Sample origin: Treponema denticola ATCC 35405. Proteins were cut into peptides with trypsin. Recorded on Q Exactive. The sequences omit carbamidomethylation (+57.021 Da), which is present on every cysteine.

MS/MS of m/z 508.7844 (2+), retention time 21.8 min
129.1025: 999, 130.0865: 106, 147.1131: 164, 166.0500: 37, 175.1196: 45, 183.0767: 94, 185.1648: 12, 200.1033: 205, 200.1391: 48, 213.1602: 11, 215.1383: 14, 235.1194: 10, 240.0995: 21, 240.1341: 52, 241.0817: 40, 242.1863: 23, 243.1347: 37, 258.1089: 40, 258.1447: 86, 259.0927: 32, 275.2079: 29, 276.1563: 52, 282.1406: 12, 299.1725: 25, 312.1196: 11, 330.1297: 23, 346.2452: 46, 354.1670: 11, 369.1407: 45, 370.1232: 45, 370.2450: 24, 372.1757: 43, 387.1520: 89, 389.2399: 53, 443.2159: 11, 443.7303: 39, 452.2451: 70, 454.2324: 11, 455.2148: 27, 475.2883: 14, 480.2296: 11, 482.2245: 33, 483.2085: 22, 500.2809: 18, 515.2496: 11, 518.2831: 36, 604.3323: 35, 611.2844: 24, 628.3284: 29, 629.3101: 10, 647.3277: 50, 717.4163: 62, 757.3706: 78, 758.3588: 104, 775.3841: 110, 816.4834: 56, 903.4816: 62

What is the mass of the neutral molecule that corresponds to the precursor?
1015.554 Da. Working: subtract the proton mass 1.00728 from the m/z, then multiply by 2.

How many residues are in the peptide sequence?
Residue count: 8.

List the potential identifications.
{"IKQEEIEK": 0.99}

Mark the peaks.
129.1025 = y1-H2O, 130.0865 = y1-NH3, 147.1131 = y1, 242.1863 = b2, 258.1447 = y2-H2O, 276.1563 = y2, 354.1670 = int(EEI-H2O), 369.1407 = int(QEE-H2O), 370.2450 = b3, 372.1757 = int(EEI), 387.1520 = int(QEE), 389.2399 = y3, 443.7303 = y7-NH3++, 452.2451 = y7++, 515.2496 = int(KQEE), 518.2831 = y4, 628.3284 = b5, 629.3101 = y5-H2O, 647.3277 = y5, 757.3706 = y6-H2O, 758.3588 = y6-NH3, 775.3841 = y6, 903.4816 = y7
Apparently also in the isolation window: AQVIEEAKK/2 at m/z 508.29, with 200.1033 = b2, 275.2079 = y2, 299.1725 = b3, 346.2452 = y3, 475.2883 = y4, 604.3323 = y5, 717.4163 = y6, 816.4834 = y7